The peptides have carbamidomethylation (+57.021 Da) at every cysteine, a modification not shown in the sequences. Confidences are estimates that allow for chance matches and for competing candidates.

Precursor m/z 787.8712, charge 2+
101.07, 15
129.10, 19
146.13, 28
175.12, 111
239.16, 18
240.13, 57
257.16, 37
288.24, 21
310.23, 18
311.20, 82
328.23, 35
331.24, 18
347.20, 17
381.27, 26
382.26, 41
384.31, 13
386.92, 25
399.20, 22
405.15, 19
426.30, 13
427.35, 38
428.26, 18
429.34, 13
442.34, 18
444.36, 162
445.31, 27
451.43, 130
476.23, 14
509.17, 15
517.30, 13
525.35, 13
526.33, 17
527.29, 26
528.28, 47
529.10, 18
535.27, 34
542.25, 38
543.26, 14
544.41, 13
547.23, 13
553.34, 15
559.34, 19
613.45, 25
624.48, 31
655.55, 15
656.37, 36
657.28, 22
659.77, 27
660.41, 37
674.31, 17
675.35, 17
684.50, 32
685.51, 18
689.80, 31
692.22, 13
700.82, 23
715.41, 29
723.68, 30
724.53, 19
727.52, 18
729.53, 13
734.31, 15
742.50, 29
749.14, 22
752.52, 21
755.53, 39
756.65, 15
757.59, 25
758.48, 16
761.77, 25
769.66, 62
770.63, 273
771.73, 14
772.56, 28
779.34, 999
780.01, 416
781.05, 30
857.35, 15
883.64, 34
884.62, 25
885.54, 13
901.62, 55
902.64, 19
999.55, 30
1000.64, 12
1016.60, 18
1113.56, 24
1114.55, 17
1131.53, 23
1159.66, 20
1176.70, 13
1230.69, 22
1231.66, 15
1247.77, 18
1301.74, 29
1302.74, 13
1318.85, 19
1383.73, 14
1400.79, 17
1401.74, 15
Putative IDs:
  QQAACDEAAADLRR (confidence 0.99)
PTMs: only the fixed ones | Precursor mass error: +0.7 ppm | Explained intensity: 53% | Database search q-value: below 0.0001 | From protein: 3-oxoacyl-[acyl-carrier-protein] reductase (TGME49_217740, A0A125YUN8) | Taxon: Toxoplasma gondii | Precursor neutral mass: 1573.728 Da | Order taken from the database: C5-D6, A8-D11, L12-R13
Fragment ions:
175.12,y(1)
240.13,b(2)-17
257.16,b(2)
311.20,b(3)-17
328.23,b(3)
381.27,b(4)-18
382.26,b(4)-17
386.92,y(7)^2
399.20,b(4)
427.35,y(3)-17
444.36,y(3)
445.31,y(3) isotope
451.43,y(8)^2
542.25,b(5)-17
543.26,b(5)-17 isotope
613.45,y(5)-17
624.48,y(11)^2
656.37,b(6)-18
659.77,y(12)^2
684.50,y(6)-17
685.51,y(6)-17 isotope
755.53,y(7)-17
756.65,y(7)-17 isotope
772.56,y(7)
779.34,parent-18^2
883.64,y(8)-18
901.62,y(8)
902.64,y(8) isotope
1113.56,b(11)-18
1131.53,b(11)
1230.69,y(11)-17
1231.66,y(11)-17 isotope

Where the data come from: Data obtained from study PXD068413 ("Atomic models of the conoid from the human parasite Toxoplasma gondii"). Sample organism: Toxoplasma gondii. Protein digestion was performed with trypsin. Tandem mass spectra were obtained on Orbitrap Eclipse. Fragment masses are of low resolution, good to about 0.5 m/z.